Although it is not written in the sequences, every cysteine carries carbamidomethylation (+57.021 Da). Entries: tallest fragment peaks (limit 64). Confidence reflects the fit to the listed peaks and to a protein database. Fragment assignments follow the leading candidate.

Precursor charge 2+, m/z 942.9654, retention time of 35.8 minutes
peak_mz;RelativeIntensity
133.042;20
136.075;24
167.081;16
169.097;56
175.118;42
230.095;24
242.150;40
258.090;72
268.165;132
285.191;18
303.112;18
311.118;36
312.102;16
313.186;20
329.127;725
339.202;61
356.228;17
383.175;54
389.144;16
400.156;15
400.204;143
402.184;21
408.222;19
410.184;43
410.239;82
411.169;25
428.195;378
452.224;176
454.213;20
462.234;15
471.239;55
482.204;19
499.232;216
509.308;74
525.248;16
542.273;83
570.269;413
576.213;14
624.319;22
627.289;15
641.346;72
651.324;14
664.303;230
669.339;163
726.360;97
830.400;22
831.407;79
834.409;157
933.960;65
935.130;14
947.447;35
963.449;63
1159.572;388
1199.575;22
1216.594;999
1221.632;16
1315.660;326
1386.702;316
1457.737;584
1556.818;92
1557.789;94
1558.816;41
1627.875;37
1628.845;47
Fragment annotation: y(1) +R 175.118 | y(3) +YN 452.224 | y(5) +PD 664.303 | y(7) +GL 834.409 | y(8) +E 963.449 | y(10) +PV 1159.572 | y(11) +G 1216.594 | y(12) +V 1315.660 | y(13) +A 1386.702 | y(14) +A 1457.737 | b(2) +CP 258.090 | b(3) +A 329.127 | b(4) +V 428.195 | b(5) +A 499.232 | b(6) +A 570.269 | b(7) +V 669.339 | b(8) +G 726.360 | b(13) 1221.632 | y(11)-17 1199.575 | b(3)-18 311.118 | b(4)-18 410.184 | b(7)-18 651.324 | a(1) 133.042 | a(2) 230.095 | a(4) 400.204 | a(5) 471.239 | a(6) 542.273 | a(7) 641.346 | p-18(2+) 933.960 | internal PA 169.097 | internal AVA 242.150 | internal PAV 268.165 | internal AVAA 313.186 | internal PAVA 339.202 | internal PAVAA 410.239 | internal PAVAAV 509.308 | imm Y 136.075
Leading candidate: CPAVAAVGPVEGLPDYNR
Confidence in the match: 0.99
Next best: n/a
PTMs: only the fixed ones; Elemental formula: C82H129N23O26S; Precursor error: -2.0 ppm; Matched intensity: 89%; Protein match: Mitochondrial-processing peptidase subunit beta (NEZAVI_LOCUS2716, A0A9P0E3Q9); Species: Nezara viridula; Observed mass: 1883.916 Da

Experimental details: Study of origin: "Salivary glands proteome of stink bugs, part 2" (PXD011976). The sample derives from Nezara viridula. Experimental condition: material: salivary glands; sex and stage: mature female; extract: soluble protein extract, trypsin digest. The proteins underwent trypsin digestion. MS instrument: Q Exactive Plus.